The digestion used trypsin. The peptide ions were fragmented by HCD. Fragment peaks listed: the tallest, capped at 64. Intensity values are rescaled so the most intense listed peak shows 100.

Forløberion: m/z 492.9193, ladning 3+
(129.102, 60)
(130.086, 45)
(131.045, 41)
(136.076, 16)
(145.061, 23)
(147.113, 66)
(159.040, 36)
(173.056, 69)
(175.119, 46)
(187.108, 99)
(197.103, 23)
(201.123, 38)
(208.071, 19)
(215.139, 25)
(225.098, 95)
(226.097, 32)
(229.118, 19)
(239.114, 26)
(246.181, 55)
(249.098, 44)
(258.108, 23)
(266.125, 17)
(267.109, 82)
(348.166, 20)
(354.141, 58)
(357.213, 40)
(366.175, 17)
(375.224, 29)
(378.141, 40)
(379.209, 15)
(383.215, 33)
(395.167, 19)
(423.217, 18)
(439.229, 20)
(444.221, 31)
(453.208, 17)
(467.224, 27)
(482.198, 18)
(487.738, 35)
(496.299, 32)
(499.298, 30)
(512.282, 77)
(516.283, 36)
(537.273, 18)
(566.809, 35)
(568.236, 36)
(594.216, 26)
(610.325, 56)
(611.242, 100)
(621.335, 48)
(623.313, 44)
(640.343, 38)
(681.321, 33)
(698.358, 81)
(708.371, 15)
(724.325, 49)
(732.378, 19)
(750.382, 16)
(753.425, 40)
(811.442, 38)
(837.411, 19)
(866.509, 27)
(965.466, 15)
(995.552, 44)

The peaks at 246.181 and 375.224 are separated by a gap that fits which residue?
A gap of 129.043 fits glutamate (E), residue mass 129.043.

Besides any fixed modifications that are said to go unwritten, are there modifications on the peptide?
Yes, it has carbamylation on the N-terminus.

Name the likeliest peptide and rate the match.
* (+43.01)-DVSHEIIQHEVK [99%]

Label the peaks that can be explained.
611.242 -> b5, 512.282 -> y4, 147.113 -> y1, 129.102 -> y1-H2O, 354.141 -> int SHE, 610.325 -> y10++, 246.181 -> y2, 724.325 -> b6, 130.086 -> y1-NH3, 623.313 -> y5-NH3, 995.552 -> y8, 131.045 -> a1, 357.213 -> y3-H2O, 753.425 -> y6, 640.343 -> y5, 159.040 -> b1, 566.809 -> y9++, 375.224 -> y3, 467.224 -> int SHEI, 866.509 -> y7, 258.108 -> b2, 348.166 -> int HEV-H2O, 395.167 -> int QHE, 837.411 -> b7, 482.198 -> b4, 453.208 -> int VSHE, 366.175 -> int HEV, 965.466 -> b8, 379.209 -> int IQH

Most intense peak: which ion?
m/z 611.242 corresponds to b5, i.e. the first 5 residues (DVSHE), charge 1+.

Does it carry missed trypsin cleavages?
No missed sites.

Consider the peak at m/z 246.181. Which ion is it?
m/z 246.181 is y2: the last 2 residues (VK), charge 1+.